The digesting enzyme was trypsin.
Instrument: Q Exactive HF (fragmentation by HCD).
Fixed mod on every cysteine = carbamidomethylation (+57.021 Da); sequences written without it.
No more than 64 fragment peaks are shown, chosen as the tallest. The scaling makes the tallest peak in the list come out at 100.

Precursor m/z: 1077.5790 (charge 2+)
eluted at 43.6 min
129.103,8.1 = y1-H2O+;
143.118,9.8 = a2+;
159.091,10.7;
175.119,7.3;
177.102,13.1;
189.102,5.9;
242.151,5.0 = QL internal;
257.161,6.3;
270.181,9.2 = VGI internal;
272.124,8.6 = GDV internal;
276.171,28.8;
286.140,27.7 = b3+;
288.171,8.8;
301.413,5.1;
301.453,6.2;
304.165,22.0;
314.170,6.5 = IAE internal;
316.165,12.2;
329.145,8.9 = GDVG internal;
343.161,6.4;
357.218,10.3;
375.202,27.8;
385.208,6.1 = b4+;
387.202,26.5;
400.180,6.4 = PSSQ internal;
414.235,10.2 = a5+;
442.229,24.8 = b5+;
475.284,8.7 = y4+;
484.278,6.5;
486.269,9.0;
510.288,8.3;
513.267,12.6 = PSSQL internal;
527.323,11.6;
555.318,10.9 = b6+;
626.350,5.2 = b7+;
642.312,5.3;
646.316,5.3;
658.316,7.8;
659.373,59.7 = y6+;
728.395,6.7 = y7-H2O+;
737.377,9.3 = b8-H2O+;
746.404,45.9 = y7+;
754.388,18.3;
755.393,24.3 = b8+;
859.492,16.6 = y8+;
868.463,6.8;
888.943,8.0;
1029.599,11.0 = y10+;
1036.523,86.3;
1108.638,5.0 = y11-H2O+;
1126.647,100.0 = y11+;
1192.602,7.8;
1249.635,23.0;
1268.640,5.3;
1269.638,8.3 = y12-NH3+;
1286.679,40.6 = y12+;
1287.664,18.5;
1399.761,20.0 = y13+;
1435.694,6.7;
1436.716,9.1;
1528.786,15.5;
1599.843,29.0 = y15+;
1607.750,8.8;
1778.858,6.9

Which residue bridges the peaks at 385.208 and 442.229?
Here the gap is 57.021, a match for glycine (G) with its residue mass of 57.021.

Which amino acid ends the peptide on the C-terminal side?
The residue is lysine (K).

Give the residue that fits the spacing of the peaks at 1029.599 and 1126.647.
gap=97.048; residue=proline (P); residue mass=97.053

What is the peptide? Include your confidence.
LGDVGIAELCPGLLSPSSQLK (99%)

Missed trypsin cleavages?
There are none.

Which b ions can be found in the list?
b3, b4, b5, b6, b7 and b8.

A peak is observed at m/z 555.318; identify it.
For m/z 555.318, the assignment is b6+: the first 6 residues (LGDVGI), charge 1+.